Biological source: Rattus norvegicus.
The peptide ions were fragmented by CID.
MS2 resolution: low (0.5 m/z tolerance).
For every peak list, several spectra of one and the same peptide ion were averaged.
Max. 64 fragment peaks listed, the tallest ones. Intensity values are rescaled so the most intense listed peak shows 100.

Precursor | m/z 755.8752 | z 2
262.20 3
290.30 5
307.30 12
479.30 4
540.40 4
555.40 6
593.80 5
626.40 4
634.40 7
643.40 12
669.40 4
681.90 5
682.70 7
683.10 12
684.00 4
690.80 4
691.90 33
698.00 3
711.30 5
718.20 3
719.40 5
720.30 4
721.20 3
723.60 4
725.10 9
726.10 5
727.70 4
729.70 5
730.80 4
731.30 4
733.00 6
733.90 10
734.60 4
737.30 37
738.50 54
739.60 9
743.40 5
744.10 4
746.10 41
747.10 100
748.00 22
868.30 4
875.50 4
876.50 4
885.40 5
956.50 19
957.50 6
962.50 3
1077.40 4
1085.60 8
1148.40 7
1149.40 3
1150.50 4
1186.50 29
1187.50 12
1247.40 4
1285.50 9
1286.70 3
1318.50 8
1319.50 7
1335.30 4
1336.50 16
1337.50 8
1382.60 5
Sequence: KPVTEAQNCHLDR
Conf.: confident, 99%
PTMs: none | Chemical formula: C62H103N21O21S | Monoisotopic mass: 1509.7358 Da | Matched intensity: 54% | Cleavages seen: 10 of 12 | Order taken from the database: Q7-N8, H10-L11
Assigned peaks: y2 = 290.30; b3-H2O = 307.30; y4 = 540.40; b5 = 555.40; y10 2+ = 593.80; b6 = 626.40; y5 = 643.40; y12-H2O 2+ = 683.10; y12 2+ = 691.90; b7-NH3 = 737.30; p-H2O 2+ = 747.10; y7 = 885.40; y8 = 956.50; y8 M+1 = 957.50; y9 = 1085.60; y10 = 1186.50; y10 M+1 = 1187.50; y11 = 1285.50; y11 M+1 = 1286.70; b12-H2O = 1318.50; b12 = 1336.50; b12 M+1 = 1337.50; y12 = 1382.60